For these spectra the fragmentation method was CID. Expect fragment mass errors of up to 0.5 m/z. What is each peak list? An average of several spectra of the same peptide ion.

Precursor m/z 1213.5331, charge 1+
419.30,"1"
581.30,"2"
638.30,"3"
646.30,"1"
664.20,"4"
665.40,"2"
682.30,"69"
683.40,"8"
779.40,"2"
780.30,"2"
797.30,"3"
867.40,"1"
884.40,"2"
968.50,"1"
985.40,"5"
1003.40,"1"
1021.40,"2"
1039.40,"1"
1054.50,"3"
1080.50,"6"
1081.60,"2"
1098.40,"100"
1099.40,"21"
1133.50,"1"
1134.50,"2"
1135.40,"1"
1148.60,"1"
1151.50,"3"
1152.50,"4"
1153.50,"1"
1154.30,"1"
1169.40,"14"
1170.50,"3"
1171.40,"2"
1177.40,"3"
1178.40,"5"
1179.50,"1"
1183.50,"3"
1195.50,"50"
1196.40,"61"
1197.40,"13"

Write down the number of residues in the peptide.
Length: 11 residues.

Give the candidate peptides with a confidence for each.
DITSDTSGDFR
Confidence: near certain, 99%
Alternatives: nothing close

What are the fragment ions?
y6 at 682.30, y7 at 797.30, y8 at 884.40, y9 at 985.40, y10 at 1098.40, parent-H2O at 1195.50, parent-NH3 at 1196.40, y6 13C at 683.40, y10 13C at 1099.40

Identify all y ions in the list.
y6, y7, y8, y9 and y10.